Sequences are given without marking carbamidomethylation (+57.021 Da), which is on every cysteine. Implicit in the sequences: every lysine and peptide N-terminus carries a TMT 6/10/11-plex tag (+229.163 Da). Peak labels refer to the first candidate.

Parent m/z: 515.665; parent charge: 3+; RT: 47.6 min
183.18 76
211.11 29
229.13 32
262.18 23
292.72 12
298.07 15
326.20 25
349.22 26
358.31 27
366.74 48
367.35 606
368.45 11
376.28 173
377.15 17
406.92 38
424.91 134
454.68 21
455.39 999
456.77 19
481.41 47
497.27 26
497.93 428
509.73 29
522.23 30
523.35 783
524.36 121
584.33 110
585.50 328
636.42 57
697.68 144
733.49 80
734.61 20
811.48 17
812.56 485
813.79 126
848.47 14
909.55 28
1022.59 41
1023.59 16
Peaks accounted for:
455.39	b_6 2+
523.35	y_2
367.35	y_4 2+
812.56	b_5
585.50	b_8 2+
376.28	y_1
697.68	b_4
424.91	y_5 2+
524.36	y_2 isotope
584.33	b_3
733.49	y_4
636.42	y_3
481.41	y_6 2+
1022.59	b_7
406.92	b_5 2+
509.73	prec-H2O 3+
909.55	b_6
349.22	b_4 2+
262.18	y_2 2+
734.61	y_4 isotope
377.15	y_1 isotope
1023.59	b_7 isotope
848.47	y_5
Putative IDs:
1) QLILDPIFK 0.99
Modifications: only the fixed ones; Molecular formula: C69[13C]8H127N13[15N]2O17; Calculated mass: 1543.9743 Da; Explained intensity: 82%; Backbone bonds with an ion: 6 of 8; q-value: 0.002; Taxon: Homo sapiens; Peptide ends: one end was not made by the enzyme

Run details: The sample was sourced from Homo sapiens. Experimental condition: material: cell line lysate. The digestion used trypsin. The fragmentation method was CID, and the measurements were made on Orbitrap Fusion. Fragment masses are of low resolution, good to about 0.5 m/z.